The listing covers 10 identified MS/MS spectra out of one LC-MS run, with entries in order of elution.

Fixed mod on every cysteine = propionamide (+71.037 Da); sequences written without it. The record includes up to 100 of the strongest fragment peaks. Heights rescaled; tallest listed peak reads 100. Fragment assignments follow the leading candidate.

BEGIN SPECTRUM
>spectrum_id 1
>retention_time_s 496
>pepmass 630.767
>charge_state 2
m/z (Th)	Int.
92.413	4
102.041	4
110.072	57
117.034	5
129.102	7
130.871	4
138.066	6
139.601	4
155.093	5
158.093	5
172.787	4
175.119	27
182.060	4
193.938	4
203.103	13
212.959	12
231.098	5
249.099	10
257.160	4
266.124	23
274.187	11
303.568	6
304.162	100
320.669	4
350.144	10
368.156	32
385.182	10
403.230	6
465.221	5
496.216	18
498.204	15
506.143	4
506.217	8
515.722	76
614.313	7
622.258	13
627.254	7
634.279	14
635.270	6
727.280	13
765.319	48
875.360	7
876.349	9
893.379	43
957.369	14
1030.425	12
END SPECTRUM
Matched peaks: [(110.072, "imm. H"), (158.093, "y1-NH3"), (175.119, "y1"), (203.103, "a2"), (231.098, "b2"), (266.124, "int(HQ)"), (304.162, "y2"), (350.144, "b3-H2O"), (368.156, "b3"), (496.216, "b4"), (506.217, "y4"), (515.722, "y8++"), (622.258, "precursor-NH3++"), (627.254, "b5"), (634.279, "y5"), (765.319, "y6"), (875.360, "y7-H2O"), (876.349, "y7-NH3"), (893.379, "y7"), (957.369, "b8")]
First choice: TEHQMQSDER
Posterior probability: 0.99
Alternatives: -
Mods: none | Share of listed intensity explained: 75% | Protein: Cordon-bleu WH2 repeat protein like 1 (COBLL1, A0A3Q1NNE9)

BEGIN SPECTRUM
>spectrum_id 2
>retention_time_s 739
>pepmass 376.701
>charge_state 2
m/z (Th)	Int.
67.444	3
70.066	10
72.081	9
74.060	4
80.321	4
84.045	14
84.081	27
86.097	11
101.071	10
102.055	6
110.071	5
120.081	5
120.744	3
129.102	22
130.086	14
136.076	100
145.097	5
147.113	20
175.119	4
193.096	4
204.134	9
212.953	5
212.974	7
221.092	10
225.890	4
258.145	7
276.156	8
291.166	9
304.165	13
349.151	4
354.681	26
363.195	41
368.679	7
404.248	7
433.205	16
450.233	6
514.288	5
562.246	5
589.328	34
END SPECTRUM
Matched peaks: [(84.045, "imm. Q-NH3"), (84.081, "imm. K-NH3"), (86.097, "imm. L/I"), (101.071, "imm. Q"), (129.102, "y1-H2O"), (130.086, "y1-NH3"), (136.076, "imm. Y"), (147.113, "y1"), (193.096, "a2"), (204.134, "y2"), (221.092, "b2"), (258.145, "y5-NH3++"), (291.166, "y3"), (349.151, "b3"), (404.248, "y4"), (589.328, "y6")]
First choice: YGQLSGK
Posterior probability: 0.99
Alternatives: -
Mods: none | Share of listed intensity explained: 60% | Protein: Programmed cell death protein 5 (PDCD5, Q2HJH9)

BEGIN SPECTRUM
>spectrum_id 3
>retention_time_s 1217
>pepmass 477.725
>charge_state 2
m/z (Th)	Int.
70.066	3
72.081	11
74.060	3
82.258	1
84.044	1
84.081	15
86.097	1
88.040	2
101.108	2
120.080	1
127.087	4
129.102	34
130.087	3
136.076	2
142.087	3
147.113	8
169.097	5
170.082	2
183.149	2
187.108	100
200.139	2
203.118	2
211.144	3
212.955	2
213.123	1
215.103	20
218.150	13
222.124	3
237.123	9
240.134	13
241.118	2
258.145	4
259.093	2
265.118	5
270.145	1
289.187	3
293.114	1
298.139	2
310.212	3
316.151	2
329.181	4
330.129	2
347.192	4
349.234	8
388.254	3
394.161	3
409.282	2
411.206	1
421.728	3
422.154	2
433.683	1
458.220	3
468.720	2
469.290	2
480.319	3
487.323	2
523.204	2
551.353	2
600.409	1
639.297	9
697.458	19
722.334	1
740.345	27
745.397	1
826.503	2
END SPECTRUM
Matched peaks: [(72.081, "imm. V"), (74.060, "imm. T"), (84.044, "imm. E-H2O"), (84.081, "imm. K-NH3"), (88.040, "a1"), (101.108, "imm. K"), (129.102, "y1-H2O"), (130.087, "y1-NH3"), (136.076, "imm. Y"), (147.113, "y1"), (187.108, "a2"), (200.139, "y2-H2O"), (215.103, "b2"), (218.150, "y2"), (237.123, "int(TY-CO)"), (259.093, "int(EE)"), (265.118, "int(TY)"), (293.114, "int(YE)"), (298.139, "b3-H2O"), (316.151, "b3"), (329.181, "y3-H2O"), (330.129, "int(EEA)"), (347.192, "y3"), (394.161, "int(TYE)"), (411.206, "y7-H2O++"), (422.154, "int(YEE)"), (458.220, "y4-H2O"), (468.720, "precursor-H2O++"), (523.204, "int(TYEE)"), (639.297, "y5"), (722.334, "y6-H2O"), (740.345, "y6")]
First choice: DVTYEEAK
Posterior probability: 0.99
Alternatives: -
Mods: none | Share of listed intensity explained: 73% | Protein: Ras-related protein Rab-14 (RAB14, Q3ZBG1)
Likely interfering peptide: KEPLVVAAK (2+, m/z 477.80): b2 258.145, y3 289.187, y4 388.254, y5 487.323, y6 600.409, y7 697.458, y8 826.503

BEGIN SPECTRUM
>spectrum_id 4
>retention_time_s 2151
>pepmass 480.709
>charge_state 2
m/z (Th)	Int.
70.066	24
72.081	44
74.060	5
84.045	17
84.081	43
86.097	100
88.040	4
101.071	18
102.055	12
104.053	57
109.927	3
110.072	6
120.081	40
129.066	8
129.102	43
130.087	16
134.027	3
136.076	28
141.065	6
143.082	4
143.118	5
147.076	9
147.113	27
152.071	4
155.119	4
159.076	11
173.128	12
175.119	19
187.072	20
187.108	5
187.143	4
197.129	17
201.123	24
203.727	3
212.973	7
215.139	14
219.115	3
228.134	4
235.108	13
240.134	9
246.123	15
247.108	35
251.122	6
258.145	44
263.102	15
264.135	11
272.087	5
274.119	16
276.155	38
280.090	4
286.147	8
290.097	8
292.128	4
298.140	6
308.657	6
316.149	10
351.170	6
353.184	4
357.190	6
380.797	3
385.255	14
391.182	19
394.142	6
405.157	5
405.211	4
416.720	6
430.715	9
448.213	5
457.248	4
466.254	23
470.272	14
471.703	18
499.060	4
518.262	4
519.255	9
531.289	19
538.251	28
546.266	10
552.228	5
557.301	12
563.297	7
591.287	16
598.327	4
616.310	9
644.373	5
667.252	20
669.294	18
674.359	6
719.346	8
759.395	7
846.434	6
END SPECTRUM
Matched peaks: [(84.045, "imm. E-H2O"), (84.081, "imm. K-NH3"), (88.040, "imm. D"), (101.071, "a1"), (102.055, "imm. E"), (104.053, "imm. M"), (120.081, "imm. F"), (129.102, "y1-H2O"), (130.087, "y1-NH3"), (136.076, "imm. Y"), (147.113, "y1"), (258.145, "y2-H2O"), (264.135, "a2"), (274.119, "b2-H2O"), (276.155, "y2"), (292.128, "b2"), (391.182, "y3"), (394.142, "int(MFD)"), (405.157, "b3-H2O"), (471.703, "precursor-H2O++"), (538.251, "y4"), (552.228, "b4-H2O"), (667.252, "b5-H2O"), (669.294, "y5")]
First choice: QYMFDEK
Posterior probability: 0.99
Alternatives: -
Mods: none | Share of listed intensity explained: 42% | Protein: Ethanolamine-phosphate phospho-lyase (ETNPPL, Q5E9S4)
Likely interfering peptide: LSDIGEGIR (2+, m/z 480.26): y1 175.119, b2 201.123, b3 316.149, y5 531.289, y6 644.373, y7 759.395, y8 846.434

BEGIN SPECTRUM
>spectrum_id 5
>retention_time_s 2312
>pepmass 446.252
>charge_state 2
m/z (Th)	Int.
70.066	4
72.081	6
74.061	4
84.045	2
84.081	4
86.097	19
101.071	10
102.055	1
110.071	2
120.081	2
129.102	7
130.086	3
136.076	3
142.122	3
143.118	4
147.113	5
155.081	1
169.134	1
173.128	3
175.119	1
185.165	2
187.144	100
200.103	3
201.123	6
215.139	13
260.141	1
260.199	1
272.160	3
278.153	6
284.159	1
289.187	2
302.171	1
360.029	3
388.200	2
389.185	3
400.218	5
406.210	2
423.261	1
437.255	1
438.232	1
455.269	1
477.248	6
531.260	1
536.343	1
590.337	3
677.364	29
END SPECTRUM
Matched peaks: [(74.061, "a1"), (84.045, "imm. Q-NH3"), (84.081, "imm. K-NH3"), (86.097, "imm. L/I"), (101.071, "imm. Q"), (129.102, "y1-H2O"), (130.086, "y1-NH3"), (147.113, "y1"), (173.128, "int(IS-CO)"), (187.144, "a2"), (200.103, "int(AQ)"), (201.123, "int(IS)"), (215.139, "b2"), (260.141, "y2-H2O"), (272.160, "int(SLA)"), (278.153, "y2"), (284.159, "b3-H2O"), (302.171, "b3"), (388.200, "y3-H2O"), (389.185, "y3-NH3"), (400.218, "int(SLAQ)"), (406.210, "y3"), (477.248, "y4"), (590.337, "y5"), (677.364, "y6")]
First choice: TISLAQMK
Posterior probability: 0.99
Alternatives: -
Mods: none | Share of listed intensity explained: 84%

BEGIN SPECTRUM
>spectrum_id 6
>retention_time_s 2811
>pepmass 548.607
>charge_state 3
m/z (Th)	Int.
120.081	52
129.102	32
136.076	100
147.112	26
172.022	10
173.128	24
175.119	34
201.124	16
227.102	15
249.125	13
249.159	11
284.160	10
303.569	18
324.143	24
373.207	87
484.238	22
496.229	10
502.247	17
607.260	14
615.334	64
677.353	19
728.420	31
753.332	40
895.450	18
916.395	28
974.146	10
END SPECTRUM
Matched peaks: [(129.102, "y1-H2O"), (136.076, "imm. Y"), (147.112, "y1"), (227.102, "int(EP)"), (324.143, "b2"), (373.207, "y3"), (484.238, "y4-H2O"), (496.229, "b4"), (502.247, "y4"), (607.260, "b5-H2O"), (615.334, "y5"), (728.420, "y6"), (753.332, "b6"), (916.395, "b7")]
First choice: WHATEQYIIEPEK
Posterior probability: 0.99
Alternatives: -
Mods: none | Share of listed intensity explained: 68% | Protein: Dimethylglycine dehydrogenase (DMGDH, F1MDJ6)

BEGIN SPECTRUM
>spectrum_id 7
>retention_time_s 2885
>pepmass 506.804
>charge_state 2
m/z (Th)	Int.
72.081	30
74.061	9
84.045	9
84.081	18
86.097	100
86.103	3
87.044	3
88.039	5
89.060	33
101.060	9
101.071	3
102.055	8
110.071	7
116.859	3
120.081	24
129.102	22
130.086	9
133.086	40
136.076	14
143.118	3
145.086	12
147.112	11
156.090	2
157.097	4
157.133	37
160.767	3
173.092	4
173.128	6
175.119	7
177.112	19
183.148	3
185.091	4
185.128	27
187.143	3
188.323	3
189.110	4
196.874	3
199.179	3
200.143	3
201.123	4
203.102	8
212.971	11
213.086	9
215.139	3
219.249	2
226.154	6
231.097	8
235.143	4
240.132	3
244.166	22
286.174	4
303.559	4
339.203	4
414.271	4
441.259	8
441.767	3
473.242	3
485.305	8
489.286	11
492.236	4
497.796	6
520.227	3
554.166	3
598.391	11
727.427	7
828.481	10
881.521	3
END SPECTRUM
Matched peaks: [(74.061, "imm. T"), (84.045, "imm. E-H2O"), (84.081, "imm. K-NH3"), (86.097, "imm. L/I"), (102.055, "imm. E"), (129.102, "y1-H2O"), (130.086, "y1-NH3"), (147.112, "y1"), (157.133, "a2"), (185.128, "b2"), (226.154, "y2-H2O"), (244.166, "y2"), (286.174, "b3"), (339.203, "int(AGLP)"), (414.271, "y4"), (441.259, "y9-H2O++"), (485.305, "y5"), (497.796, "precursor-H2O++"), (598.391, "y6"), (727.427, "y7"), (828.481, "y8"), (881.521, "y9-H2O")]
First choice: LATELAGLPK
Posterior probability: 0.99
Alternatives: -
Mods: none | Share of listed intensity explained: 50% | Protein: Polypeptide N-acetylgalactosaminyltransferase (GALNT12, A0A3Q1N2Q7)

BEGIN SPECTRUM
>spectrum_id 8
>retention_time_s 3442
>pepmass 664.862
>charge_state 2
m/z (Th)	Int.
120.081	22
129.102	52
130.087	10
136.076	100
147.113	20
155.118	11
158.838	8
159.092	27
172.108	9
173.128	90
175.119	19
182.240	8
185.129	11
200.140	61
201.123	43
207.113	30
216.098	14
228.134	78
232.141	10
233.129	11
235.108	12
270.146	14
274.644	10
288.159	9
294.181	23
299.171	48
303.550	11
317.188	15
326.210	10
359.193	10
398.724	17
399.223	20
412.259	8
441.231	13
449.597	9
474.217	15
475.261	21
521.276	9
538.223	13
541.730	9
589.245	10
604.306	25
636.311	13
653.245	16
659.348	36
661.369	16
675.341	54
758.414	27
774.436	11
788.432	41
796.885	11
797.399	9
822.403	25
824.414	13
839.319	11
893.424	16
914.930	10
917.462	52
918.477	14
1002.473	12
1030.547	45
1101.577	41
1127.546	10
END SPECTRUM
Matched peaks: [(175.119, "y1"), (200.140, "a2"), (228.134, "b2"), (299.171, "b3"), (412.259, "b4"), (475.261, "y4"), (604.306, "y5"), (675.341, "y6"), (788.432, "y7"), (917.462, "y8"), (1030.547, "y9"), (1101.577, "y10")]
First choice: NLALELAESNVR
Posterior probability: 0.99
Alternatives: -
Mods: none | Share of listed intensity explained: 34% | Protein: Dehydrogenase/reductase SDR family member 4 (DHRS4, Q8SPU8)

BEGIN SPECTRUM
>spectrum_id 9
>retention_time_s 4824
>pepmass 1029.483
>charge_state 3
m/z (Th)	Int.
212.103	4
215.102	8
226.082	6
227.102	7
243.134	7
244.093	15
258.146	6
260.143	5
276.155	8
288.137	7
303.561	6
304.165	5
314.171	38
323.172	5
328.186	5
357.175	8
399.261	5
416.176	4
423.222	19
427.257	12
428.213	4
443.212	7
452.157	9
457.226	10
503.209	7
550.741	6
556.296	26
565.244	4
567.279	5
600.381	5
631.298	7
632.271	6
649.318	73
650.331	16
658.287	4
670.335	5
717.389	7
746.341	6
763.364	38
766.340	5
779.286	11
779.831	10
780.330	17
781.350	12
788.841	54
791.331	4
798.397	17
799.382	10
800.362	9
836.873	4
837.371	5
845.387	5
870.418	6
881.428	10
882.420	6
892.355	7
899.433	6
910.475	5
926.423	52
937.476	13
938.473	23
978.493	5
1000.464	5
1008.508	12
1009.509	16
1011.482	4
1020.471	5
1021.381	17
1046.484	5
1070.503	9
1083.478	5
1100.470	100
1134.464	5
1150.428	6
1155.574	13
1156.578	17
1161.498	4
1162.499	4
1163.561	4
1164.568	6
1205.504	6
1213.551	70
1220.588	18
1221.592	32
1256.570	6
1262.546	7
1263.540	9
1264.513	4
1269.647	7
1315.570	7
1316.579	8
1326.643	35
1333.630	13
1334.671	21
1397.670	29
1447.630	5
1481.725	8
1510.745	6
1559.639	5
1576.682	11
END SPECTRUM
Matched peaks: [(212.103, "int(NP)"), (215.102, "b2"), (226.082, "int(EN-H2O)"), (227.102, "int(PE)"), (243.134, "int(LE)"), (244.093, "int(EN)"), (258.146, "y2-H2O"), (260.143, "int(LC-CO)"), (276.155, "y2"), (288.137, "int(LC)"), (314.171, "b3"), (328.186, "int(DVL)"), (357.175, "int(LEN)"), (399.261, "a4"), (416.176, "int(TANE)"), (423.222, "y3"), (427.257, "b4"), (428.213, "int(ANEL)"), (452.157, "int(CYN)"), (457.226, "int(DVLE)"), (503.209, "int(PEFE)"), (550.741, "y8++"), (556.296, "b5"), (565.244, "int(LCYN)"), (631.298, "y5-H2O"), (649.318, "y5"), (670.335, "b6"), (746.341, "y6-NH3"), (763.364, "y6"), (798.397, "b7"), (881.428, "b8-H2O"), (882.420, "b8-NH3"), (899.433, "b8"), (926.423, "y7"), (1046.484, "b9"), (1100.470, "y8"), (1161.498, "b10"), (1162.499, "b10 M+1"), (1213.551, "y9"), (1262.546, "b11"), (1263.540, "b11 M+1"), (1315.570, "b12-H2O"), (1316.579, "b12-NH3"), (1326.643, "y10"), (1397.670, "y11"), (1447.630, "b13"), (1510.745, "y12"), (1559.639, "b14-NH3"), (1576.682, "b14")]
First choice: VDVLENQTM(ox)DTANELAILCYNPEFEK
Posterior probability: 0.99
Alternatives: -
Mods: oxidation on M9 | Share of listed intensity explained: 60%

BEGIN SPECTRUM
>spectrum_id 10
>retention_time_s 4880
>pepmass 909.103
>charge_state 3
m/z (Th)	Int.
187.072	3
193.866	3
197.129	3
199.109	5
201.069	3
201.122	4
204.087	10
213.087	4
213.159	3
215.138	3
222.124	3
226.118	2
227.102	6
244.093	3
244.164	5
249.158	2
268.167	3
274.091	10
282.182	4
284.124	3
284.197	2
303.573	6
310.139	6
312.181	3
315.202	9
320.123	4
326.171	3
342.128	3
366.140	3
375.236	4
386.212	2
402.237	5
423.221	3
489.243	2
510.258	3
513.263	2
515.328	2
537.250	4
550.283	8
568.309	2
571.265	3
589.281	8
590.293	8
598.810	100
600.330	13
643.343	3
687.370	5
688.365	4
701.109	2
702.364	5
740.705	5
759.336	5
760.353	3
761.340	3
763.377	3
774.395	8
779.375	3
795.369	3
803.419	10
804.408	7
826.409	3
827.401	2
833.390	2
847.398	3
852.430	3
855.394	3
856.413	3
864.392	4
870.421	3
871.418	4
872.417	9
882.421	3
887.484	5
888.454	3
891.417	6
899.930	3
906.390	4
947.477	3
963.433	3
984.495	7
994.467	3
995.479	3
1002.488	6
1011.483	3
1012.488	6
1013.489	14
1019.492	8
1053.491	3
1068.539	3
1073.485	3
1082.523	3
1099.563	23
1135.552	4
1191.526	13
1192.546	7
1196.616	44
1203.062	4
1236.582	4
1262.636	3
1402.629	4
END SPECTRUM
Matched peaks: [(702.364, "b6"), (855.394, "y13++"), (871.418, "y20+++"), (882.421, "b14-H2O++"), (891.417, "b14++"), (1012.488, "y15++"), (1135.552, "y17++"), (1192.546, "y18++"), (1203.062, "b19-H2O++"), (1236.582, "b10")]
First choice: LNNNVFQWYGRMEEIFDEHRK
Posterior probability: 0.90
Alternatives: -
Mods: none | Share of listed intensity explained: 8% | Protein: Dynein axonemal heavy chain 7 (DNAH7, F1N5R7)

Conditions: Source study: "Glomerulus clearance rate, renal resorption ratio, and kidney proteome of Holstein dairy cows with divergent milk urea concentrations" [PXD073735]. The sample analysed here came from Bos taurus. Recorded for this sample: strain: German Holstein; material: kidney cortex and medulla; medium: total mixed ration, 15% crude protein. The protease here was trypsin. Mass spectrometer used: Q Exactive HF.